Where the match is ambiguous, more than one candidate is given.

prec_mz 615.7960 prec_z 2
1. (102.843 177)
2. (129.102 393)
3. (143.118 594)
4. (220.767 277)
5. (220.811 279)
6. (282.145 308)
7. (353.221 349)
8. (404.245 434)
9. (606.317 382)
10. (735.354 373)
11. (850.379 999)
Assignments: y1-H2O 129.102; b3 282.145; y3 404.245; y5 606.317; y6 735.354; y7 850.379
Suggested sequence: [Gln->pyro-Glu]-QVAVDESDKEK
Confidence in the match: 99%
Bonds covered: 5 of 10
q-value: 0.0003
Source protein: ATP synthase subunit delta (atpH, Q04HT6)
Species: Streptococcus pneumoniae
Residues whose order the peaks leave open: Q1-A3, S7-D8, K9-K11

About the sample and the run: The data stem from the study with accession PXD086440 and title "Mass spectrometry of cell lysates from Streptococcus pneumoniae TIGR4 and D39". Species listed for the study: Streptococcus pneumoniae TIGR4 and Streptococcus pneumoniae D39. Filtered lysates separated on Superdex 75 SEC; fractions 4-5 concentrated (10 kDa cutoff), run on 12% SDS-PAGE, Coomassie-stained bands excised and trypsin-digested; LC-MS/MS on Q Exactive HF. Sample details: strain: D39; genotype: wild type; material: cell lysate; extract: size-exclusion fractions 4-5, >10 kDa, SDS-PAGE band. Proteins were cut into peptides with trypsin. The spectra come from Q Exactive HF, and fragmentation was by HCD.